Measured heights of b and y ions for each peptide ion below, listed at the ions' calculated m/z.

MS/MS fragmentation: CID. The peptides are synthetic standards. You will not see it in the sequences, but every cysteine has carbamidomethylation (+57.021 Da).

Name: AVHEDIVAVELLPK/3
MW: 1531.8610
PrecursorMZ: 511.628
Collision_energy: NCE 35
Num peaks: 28
171.113 6 b2
244.166 47 y2
300.192 3 y5^2
308.172 1 b3
333.166 7 b6^2
349.726 37 y6^2
357.250 32 y3
382.701 60 b7^2
385.245 74 y7^2
418.219 69 b8^2
434.779 32 y8^2
467.753 55 b9^2
470.334 30 y4
532.275 34 b10^2
552.241 2 b5
588.817 50 b11^2
599.376 73 y5
645.359 54 b12^2
665.325 66 b6
693.885 9 b13^2
698.445 68 y6
764.394 53 b7
769.482 100 y7
835.431 39 b8
868.550 3 y8
934.499 4 b9
1063.542 5 b10
1176.626 3 b11

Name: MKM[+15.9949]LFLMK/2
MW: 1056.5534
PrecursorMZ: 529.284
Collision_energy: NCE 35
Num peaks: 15
260.143 22 b2
278.153 11 y2
390.711 1 b6^2
391.237 12 y3
407.178 6 b3
456.231 3 b7^2
463.764 23 y7^2
520.262 21 b4
538.306 14 y4
651.390 27 y5
667.331 7 b5
780.415 17 b6
798.425 100 y6
911.455 21 b7
926.520 12 y7

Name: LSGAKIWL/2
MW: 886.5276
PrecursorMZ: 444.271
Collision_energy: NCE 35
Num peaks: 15
132.102 6 y1
201.123 37 b2
318.181 10 y2
329.182 4 b4
344.213 1 y6^2
378.724 21 b7^2
387.729 5 y7^2
431.265 3 y3
457.277 2 b5
559.360 6 y4
570.361 11 b6
630.397 3 y5
687.419 100 y6
756.440 39 b7
774.451 25 y7

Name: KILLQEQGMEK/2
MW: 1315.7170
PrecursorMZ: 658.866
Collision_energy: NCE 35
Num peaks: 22
242.186 6 b2
276.155 4 y2
355.270 9 b3
407.196 3 y3
464.217 16 y4
468.354 12 b4
481.734 2 y8^2
538.276 3 y9^2
585.813 2 b10^2
592.276 17 y5
594.818 3 y10^2
596.413 6 b5
721.319 30 y6
725.456 12 b6
849.377 47 y7
853.514 7 b7
910.536 4 b8
962.461 62 y8
1041.576 13 b9
1075.545 100 y9
1170.619 19 b10
1188.629 41 y10

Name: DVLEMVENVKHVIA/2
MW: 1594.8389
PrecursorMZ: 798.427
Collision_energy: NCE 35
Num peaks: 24
328.187 6 b3
439.266 4 y4
457.229 14 b4
567.361 10 y5
570.316 5 y10^2
588.270 12 b5
634.837 4 y11^2
647.827 40 b11^2
666.430 3 y6
687.338 15 b6
691.379 19 y12^2
697.361 100 b12^2
740.913 6 y13^2
753.903 63 b13^2
780.473 16 y7
816.381 8 b7
909.515 13 y8
930.424 4 b8
1008.584 10 y9
1029.492 21 b9
1139.624 8 y10
1268.667 3 y11
1294.646 1 b11
1393.714 3 b12

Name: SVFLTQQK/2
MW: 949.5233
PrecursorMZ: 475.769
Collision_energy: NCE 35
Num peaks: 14
147.113 1 y1
187.108 34 b2
252.642 2 y4^2
275.171 3 y2
334.176 14 b3
382.719 59 y6^2
403.230 7 y3
447.260 16 b4
504.278 25 y4
548.308 5 b5
617.362 20 y5
676.366 2 b6
764.430 100 y6
804.425 4 b7